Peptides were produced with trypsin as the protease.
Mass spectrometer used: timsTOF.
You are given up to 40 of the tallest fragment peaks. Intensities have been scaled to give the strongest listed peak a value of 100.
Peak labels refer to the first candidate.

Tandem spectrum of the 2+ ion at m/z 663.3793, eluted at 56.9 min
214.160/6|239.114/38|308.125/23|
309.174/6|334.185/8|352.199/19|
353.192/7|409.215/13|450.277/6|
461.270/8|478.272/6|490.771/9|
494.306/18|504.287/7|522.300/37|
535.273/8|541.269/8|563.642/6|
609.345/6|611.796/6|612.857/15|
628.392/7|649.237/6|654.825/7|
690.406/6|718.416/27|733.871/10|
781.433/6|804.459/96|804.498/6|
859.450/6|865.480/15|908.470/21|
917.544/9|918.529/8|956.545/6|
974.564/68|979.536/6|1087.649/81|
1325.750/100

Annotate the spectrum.
239.114: b2, 334.185: b3-H2O, 352.199: b3, 409.215: b4, 450.277: y8-H2O++, 461.270: y4, 494.306: a5, 504.287: b5-H2O, 522.300: b5, 612.857: y11++, 718.416: b7, 804.459: y7, 865.480: b8, 917.544: y8, 956.545: y9-H2O, 974.564: y9, 979.536: b9, 1087.649: y10, 1325.750: precursor

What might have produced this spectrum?
THLGLPVFNTVK (99%)

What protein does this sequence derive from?
Succinate--CoA ligase [ADP/GDP-forming] subunit alpha, mitochondrial (SUCLG1, Q58DR8), residues 94 to 105.

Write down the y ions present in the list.
y4, y7, y8, y9, y10 and y11.

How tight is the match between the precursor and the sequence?
The theoretical value, m/z 663.3824, yields a relative error of -4.7 ppm.